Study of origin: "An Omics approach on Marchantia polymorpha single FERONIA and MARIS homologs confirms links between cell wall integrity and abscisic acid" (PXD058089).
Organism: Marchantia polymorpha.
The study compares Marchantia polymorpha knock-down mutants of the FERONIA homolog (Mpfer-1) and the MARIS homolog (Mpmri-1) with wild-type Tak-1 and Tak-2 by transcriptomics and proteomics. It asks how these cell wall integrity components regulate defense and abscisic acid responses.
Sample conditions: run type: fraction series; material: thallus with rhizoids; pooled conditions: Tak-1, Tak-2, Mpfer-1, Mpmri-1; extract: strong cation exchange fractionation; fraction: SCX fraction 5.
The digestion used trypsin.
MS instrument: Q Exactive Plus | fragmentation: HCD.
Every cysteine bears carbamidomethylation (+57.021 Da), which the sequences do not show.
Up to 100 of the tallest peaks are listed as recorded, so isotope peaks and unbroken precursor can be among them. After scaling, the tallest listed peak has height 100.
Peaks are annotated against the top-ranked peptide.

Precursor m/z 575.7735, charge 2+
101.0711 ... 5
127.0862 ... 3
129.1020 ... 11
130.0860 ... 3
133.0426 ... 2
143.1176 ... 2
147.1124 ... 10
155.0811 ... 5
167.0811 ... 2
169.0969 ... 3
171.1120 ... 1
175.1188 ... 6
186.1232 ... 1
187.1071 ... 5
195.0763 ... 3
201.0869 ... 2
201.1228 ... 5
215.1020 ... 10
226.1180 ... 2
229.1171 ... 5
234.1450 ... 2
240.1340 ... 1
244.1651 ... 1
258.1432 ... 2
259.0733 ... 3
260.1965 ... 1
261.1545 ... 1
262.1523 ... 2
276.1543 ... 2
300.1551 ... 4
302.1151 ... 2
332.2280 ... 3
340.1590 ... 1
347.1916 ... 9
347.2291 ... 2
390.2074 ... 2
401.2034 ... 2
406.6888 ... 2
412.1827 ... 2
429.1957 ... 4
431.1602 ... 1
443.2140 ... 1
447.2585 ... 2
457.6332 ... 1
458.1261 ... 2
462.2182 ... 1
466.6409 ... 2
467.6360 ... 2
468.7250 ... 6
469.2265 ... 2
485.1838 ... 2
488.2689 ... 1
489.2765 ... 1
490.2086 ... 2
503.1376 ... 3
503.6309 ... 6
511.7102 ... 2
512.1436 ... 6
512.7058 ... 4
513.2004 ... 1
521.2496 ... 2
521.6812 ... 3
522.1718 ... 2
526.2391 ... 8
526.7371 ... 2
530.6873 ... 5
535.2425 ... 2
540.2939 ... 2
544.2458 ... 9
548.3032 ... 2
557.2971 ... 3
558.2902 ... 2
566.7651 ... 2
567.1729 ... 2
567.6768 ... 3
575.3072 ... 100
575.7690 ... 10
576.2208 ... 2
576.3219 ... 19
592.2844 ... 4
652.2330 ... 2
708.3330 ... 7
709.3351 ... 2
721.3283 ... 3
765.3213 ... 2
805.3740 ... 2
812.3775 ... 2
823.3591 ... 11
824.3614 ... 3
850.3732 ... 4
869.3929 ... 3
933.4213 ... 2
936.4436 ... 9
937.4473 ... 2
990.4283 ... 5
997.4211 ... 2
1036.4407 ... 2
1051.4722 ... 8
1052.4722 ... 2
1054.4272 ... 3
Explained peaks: y1 +K (147.1124); y3 +GK (332.2280); y4 +D (447.2585); y5 +T (548.3032); y6 +C (708.3330); y7 +D (823.3591); y7 2+ (412.1827); y8 +L (936.4436); y8 2+ (468.7250); y9 +D (1051.4722); y9 2+ (526.2391); b2 +VD (215.1020); b4 +LD (443.2140); y1-H2O (129.1020); y1-NH3 (130.0860); a2 (187.1071); precursor-H2O 2+ (566.7651); precursor 2+ (575.7690); imm. C(cam) (133.0426); y8 2+ iso1 (469.2265); y9 2+ iso1 (526.7371); y6 iso1 (709.3351); y7 iso1 (824.3614); y8 iso1 (937.4473); y9 iso1 (1052.4722)
Peptide call: VDLDCTDGKK (0.99)
Mods: only the fixed ones
Elemental formula: C46H79N13O19S
Calculated mass: 1149.5336 Da
Precursor mass error: -1.0 ppm
Matched intensity: 28%
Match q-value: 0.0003
Residues the ladder does not order: G8-K9